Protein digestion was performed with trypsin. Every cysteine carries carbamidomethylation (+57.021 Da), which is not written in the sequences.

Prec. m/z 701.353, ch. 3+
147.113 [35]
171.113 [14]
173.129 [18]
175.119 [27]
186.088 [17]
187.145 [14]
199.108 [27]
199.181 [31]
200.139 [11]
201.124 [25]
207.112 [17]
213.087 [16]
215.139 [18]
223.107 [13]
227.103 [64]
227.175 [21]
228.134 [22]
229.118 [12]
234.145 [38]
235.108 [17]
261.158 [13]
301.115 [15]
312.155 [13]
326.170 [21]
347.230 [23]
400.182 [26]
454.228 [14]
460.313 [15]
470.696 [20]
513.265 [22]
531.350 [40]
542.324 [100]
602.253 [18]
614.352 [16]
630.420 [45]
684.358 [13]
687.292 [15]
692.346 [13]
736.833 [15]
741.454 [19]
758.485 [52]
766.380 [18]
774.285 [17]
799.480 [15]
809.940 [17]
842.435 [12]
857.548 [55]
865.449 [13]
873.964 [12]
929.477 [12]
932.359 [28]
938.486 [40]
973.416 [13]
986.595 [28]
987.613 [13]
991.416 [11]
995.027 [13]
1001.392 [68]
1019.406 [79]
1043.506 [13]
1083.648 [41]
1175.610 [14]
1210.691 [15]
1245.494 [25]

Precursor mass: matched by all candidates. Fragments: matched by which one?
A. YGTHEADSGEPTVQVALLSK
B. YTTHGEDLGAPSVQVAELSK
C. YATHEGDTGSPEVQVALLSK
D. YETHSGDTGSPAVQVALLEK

C, sequence YATHEGDTGSPEVQVALLSK.

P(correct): 99%
Labelled peaks:
542.324 y10++
1019.406 b10
1001.392 b10-H2O
227.103 internal PE
857.548 y8
758.485 y7
630.420 y6
1083.648 y10
531.350 y5
234.145 y2
147.113 y1
199.181 internal LL-CO
986.595 y9
199.108 internal PE-CO
1245.494 b12
201.124 internal LS
347.230 y3
228.134 internal VQ
227.175 internal LL
326.170 internal PEV
741.454 y7-NH3
173.129 internal LS-CO
602.253 b5
207.112 a2
235.108 b2
614.352 y12++
460.313 y4
454.228 internal PEVQ
171.113 internal VA
229.118 internal EV
991.416 a10
200.139 internal VQ-CO